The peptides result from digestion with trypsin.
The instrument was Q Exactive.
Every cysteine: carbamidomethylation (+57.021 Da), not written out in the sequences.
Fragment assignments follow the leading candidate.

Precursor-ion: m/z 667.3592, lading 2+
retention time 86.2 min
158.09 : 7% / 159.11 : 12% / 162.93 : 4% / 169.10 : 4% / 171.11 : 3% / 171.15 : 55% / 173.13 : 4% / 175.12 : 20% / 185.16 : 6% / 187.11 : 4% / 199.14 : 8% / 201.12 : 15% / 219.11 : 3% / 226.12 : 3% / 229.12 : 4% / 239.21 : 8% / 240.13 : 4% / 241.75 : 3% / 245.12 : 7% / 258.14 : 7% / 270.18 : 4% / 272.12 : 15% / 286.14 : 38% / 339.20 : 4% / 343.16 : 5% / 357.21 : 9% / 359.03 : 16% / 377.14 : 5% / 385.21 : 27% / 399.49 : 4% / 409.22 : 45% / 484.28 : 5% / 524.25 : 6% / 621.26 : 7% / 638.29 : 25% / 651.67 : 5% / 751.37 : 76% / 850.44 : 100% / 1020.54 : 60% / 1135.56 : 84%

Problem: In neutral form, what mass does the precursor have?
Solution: The m/z less the proton mass (1.00728), all multiplied by 2, is 1332.704 Da.

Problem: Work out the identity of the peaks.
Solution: 175.12 y1, 409.22 y3, 524.25 y4, 638.29 y5, 751.37 y6, 850.44 y7, 1020.54 y9, 1135.56 y10, 199.14 b2, 484.28 b5, 158.09 y1-NH3, 245.12 y2-NH3, 621.26 y5-NH3, 171.15 a2, 171.11 int GL, 270.18 int GLV, 272.12 int VDG, 286.14 int DGL, 343.16 int IND, 377.14 int NDF, 385.21 int VDGL

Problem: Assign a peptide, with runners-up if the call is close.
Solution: VVDGLVINDFSR - high, 99%

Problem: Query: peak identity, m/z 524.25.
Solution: The peak at m/z 524.25 is the ion y4, which here means the last 4 residues (DFSR), charge 1+.

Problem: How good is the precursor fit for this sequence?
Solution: The theoretical m/z is 667.3592, which gives an error of +0.1 ppm.

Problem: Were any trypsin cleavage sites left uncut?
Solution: No site was missed.

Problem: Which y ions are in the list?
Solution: y1, y3, y4, y5, y6, y7, y9 and y10.